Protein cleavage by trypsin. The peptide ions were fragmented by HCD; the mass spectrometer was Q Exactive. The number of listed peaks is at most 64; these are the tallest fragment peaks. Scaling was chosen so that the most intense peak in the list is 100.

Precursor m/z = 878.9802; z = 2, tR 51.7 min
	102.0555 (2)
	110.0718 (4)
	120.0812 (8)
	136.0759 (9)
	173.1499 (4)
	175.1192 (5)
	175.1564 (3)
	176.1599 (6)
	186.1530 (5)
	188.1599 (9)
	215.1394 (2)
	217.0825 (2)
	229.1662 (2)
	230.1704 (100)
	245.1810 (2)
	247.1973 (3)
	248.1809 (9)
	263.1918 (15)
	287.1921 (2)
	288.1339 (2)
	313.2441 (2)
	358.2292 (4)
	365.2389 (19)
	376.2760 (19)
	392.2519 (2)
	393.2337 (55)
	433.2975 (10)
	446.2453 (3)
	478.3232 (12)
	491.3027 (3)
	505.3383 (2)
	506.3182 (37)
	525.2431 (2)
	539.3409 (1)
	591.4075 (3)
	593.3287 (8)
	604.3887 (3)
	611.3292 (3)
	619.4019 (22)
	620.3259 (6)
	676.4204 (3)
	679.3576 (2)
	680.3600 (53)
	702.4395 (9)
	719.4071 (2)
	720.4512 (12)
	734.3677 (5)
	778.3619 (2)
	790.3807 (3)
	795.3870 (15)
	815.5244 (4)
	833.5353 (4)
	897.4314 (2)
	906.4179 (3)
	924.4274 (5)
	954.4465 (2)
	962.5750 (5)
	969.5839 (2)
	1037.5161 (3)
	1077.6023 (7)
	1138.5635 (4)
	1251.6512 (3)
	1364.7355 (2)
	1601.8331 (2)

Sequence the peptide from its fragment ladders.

Precursor record: m/z 878.9802 | charge 2+ | neutral mass 1755.946 Da.

y series, C-terminal end first, starting from the mass of water plus a proton (19.018):
y1 376.2760: +357.2582 = K(+229.16)
y2 433.2975: +57.0215 = G
y3 593.3287: +160.0312 = C(+57.02)
y4 680.3600: +87.0313 = S
y5 795.3870: +115.0270 = a mass that would fit D
y6 924.4274: +129.0404 = E
y7 1037.5161: +113.0887 = L/I
y8 1138.5635: +101.0474 = T
y9 1251.6512: +113.0877 = L/I
y10 1364.7355: +113.0843 = L/I
What remains between the final y ion and the whole peptide (MH+)? 392.22 = Y with the terminal +229.16

With a proton (1.007) as the starting point, the b ladder from the N-terminus reads:
b1 393.2337: +392.2264 = Y with the terminal +229.16
b2 506.3182: +113.0845 = L/I
b3 619.4019: +113.0837 = L/I
b4 720.4512: +101.0493 = T
b5 833.5353: +113.0841 = L/I
b6 962.5750: +129.0397 = E
b7 1077.6023: +115.0273 = a mass that would fit D

Putting the steps together: [TMT6plex]-YLLTLE[115.0273 Da]SC[Carbamidomethyl]GK[TMT6plex]. This is not a full sequence. Read L as L or I.

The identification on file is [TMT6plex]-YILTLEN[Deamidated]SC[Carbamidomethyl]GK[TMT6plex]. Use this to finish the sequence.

- N[Deamidated]: calculated 115.027, observed 115.0273
Total: 1755.948 Da calculated, 1755.946 Da from the precursor.

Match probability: 99%
Marked peaks:
376.2760  y1
433.2975  y2
593.3287  y3
680.3600  y4
795.3870  y5
924.4274  y6
1037.5161  y7
1138.5635  y8
1251.6512  y9
1364.7355  y10
393.2337  b1
506.3182  b2
619.4019  b3
720.4512  b4
833.5353  b5
962.5750  b6
1077.6023  b7
778.3619  y5-17
906.4179  y6-18
702.4395  b4-18
815.5244  b5-18
365.2389  a1
478.3232  a2
591.4075  a3
215.1394  internal-LT
102.0555  imm. E
136.0759  imm. Y
230.1704  intact tag